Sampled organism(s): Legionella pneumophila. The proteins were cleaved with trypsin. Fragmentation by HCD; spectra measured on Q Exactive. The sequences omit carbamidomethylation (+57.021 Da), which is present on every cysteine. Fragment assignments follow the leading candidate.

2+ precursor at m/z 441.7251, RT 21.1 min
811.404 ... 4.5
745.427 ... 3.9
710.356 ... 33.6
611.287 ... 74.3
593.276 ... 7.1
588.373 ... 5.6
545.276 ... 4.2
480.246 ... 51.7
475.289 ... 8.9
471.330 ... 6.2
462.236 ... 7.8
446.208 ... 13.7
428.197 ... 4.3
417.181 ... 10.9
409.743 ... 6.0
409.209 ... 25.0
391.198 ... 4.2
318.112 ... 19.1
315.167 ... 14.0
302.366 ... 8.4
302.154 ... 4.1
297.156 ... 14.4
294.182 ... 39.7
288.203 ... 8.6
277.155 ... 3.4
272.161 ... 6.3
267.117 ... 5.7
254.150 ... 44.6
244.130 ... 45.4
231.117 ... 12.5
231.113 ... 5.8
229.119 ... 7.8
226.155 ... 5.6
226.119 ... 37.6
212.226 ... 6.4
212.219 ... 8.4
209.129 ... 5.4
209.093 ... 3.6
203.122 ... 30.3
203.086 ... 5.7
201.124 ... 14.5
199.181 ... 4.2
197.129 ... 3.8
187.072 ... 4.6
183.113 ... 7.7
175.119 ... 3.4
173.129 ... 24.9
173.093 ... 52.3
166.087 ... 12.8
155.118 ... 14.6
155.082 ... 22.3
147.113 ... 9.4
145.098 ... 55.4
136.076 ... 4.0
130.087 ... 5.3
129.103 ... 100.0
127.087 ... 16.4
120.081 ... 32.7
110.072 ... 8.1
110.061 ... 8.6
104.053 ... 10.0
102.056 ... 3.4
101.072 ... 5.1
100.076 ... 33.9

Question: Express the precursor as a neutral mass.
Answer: Take the m/z, subtract 1.00728, multiply what remains by 2, and you get 881.436 Da.

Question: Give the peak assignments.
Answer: 166.087 is y1 +F | 294.182 is y2 +K | 409.209 is y3 +D | 480.246 is y4 +A | 611.287 is y5 +M | 710.356 is y6 +V | 811.404 is y7 +T | 173.093 is b2 +AT | 272.161 is b3 +V | 277.155 is y2-NH3 | 391.198 is y3-H2O | 462.236 is y4-H2O | 593.276 is y5-H2O | 155.082 is b2-H2O | 254.150 is b3-H2O | 145.098 is a2 | 173.129 is int. TV-CO | 183.113 is int. TV-H2O | 187.072 is int. AD | 201.124 is int. TV | 203.086 is int. MA | 203.122 is int. VM-CO | 231.117 is int. VM | 244.130 is int. DK | 302.154 is int. VMA | 315.167 is int. ADK | 318.112 is int. MAD | 417.181 is int. VMAD | 446.208 is int. MADK | 104.053 is imm M | 120.081 is imm F

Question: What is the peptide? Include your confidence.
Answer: ATVMADKF
Est. probability: 99%

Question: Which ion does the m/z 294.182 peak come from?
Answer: Ion y2 is the peak at m/z 294.182: the last 2 residues (KF), charge 1+.

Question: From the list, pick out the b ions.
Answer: b2 and b3.

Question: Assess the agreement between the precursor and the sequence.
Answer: The theoretical value, m/z 441.7231, yields a relative error of +4.5 ppm.